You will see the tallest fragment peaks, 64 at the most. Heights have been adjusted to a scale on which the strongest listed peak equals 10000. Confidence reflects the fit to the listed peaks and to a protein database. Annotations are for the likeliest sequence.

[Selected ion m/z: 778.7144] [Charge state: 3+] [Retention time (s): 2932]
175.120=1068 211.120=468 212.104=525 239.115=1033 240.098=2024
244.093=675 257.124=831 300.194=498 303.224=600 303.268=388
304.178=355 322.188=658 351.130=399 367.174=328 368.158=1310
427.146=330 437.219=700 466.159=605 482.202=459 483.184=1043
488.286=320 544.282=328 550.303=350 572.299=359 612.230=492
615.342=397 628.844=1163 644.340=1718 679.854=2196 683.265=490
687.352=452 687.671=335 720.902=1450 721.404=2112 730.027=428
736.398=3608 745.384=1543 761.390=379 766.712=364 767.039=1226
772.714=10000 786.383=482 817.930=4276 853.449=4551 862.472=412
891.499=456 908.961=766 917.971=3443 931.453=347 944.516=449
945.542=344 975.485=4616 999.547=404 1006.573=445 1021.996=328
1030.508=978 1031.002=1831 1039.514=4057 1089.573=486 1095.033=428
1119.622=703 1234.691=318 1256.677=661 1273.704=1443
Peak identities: y1 +R at 175.120, y3 +K[+56.0262]E at 488.286, y5 +QE at 745.384, y7 +AD at 931.453, y8²⁺ +R at 544.282, y10²⁺ +SL at 644.340, y11²⁺ +A at 679.854, y12²⁺ +L at 736.398, y13²⁺ +Y at 817.930, y14²⁺ +A at 853.449, y15²⁺ +E at 917.971, y16²⁺ +D at 975.485, y17²⁺ +Q at 1039.514, b2 +QQ at 257.124, y15-H2O²⁺ at 908.961, y17-H2O²⁺ at 1030.508, y17-NH3²⁺ at 1031.002, y18-NH3²⁺ at 1095.033, b2-H2O at 239.115, b2-NH3 at 240.098, b3-H2O at 367.174, b3-NH3 at 368.158, b4-H2O at 482.202, b4-NH3 at 483.184, b5-NH3 at 612.230, b6-NH3 at 683.265, b14-H2O²⁺ at 786.383, prec-H2O³⁺ at 772.714, int QD at 244.093
Best candidate: QQQDEAYLASLRADQEK[+56.0262]ER (0.85)
Modified residues: propionylation on K17 | Formula: C97H156N30O37 | Calculated monoisotopic mass: 2333.1248 Da | Mass error: -1.5 ppm | Bonds covered: 13 of 18 | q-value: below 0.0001 | Order not fixed by the main ion series: S10-L11, A13-D14, Q15-E16, K17-E18

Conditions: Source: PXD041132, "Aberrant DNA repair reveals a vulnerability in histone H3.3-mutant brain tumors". Organism of origin: Homo sapiens. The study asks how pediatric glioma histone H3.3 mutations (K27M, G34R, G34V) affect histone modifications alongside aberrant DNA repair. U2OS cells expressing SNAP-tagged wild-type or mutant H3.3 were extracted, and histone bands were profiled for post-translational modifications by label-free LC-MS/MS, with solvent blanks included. Conditions of this sample: strain: U2OS; material: cells (histone gel bands from total extract). Enzymatic digestion was performed using trypsin. Data were collected with HCD fragmentation on Q Exactive HF.